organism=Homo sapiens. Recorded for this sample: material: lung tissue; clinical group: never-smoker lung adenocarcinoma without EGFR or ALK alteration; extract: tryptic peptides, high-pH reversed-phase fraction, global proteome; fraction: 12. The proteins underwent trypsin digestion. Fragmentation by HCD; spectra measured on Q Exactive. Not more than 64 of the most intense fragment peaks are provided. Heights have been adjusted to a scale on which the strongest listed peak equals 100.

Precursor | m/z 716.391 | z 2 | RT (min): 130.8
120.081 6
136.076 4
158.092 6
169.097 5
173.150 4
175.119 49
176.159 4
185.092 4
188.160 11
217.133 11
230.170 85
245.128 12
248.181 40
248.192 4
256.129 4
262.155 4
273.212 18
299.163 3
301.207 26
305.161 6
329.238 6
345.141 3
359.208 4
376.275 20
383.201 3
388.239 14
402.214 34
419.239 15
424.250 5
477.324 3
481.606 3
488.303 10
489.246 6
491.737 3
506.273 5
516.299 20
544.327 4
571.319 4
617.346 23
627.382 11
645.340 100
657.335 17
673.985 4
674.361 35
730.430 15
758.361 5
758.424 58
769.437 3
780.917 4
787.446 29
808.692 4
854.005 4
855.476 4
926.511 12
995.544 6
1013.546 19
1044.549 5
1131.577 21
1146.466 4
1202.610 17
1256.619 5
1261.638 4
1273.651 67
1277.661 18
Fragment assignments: 175.119 -> y1 +R, 419.239 -> y3 +PF, 506.273 -> y4 +S, 674.361 -> y6 +PA, 787.446 -> y7 +I, 1044.549 -> y9 +QE, 1131.577 -> y10 +S, 301.207 -> b1 +[+229.1629]-A, 388.239 -> b2 +S, 516.299 -> b3 +Q, 645.340 -> b4 +E, 758.424 -> b5 +I, 855.476 -> b6 +P, 926.511 -> b7 +A, 1013.546 -> b8 +S, 158.092 -> y1-NH3, 305.161 -> y2-NH3, 402.214 -> y3-NH3, 489.246 -> y4-NH3, 657.335 -> y6-NH3, 769.437 -> y7-H2O, 995.544 -> b8-H2O, 273.212 -> a1, 488.303 -> a3, 617.346 -> a4, 730.430 -> a5, 169.097 -> int PA, 185.092 -> int SP, 217.133 -> int PF-CO, 245.128 -> int PF, 256.129 -> int PAS, 345.141 -> int SQE, 120.081 -> imm F, 230.170 -> cleaved tag
Interpretation: [+229.1629]-ASQEIPASPFR (confidence 0.99)
Modified residues: a TMT 6/10/11-plex tag on the N-terminus
Formula: C61[13C]4H103N16[15N]O19
Intensity explained: 71%
Bond coverage: 9 of 10
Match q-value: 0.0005
Protein match: Filamin-B (FLNB, O75369)
Protein positions: 826-836
Taxon: Homo sapiens
Specificity: one end was not made by the enzyme
Residues the ladder does not order: P9-F10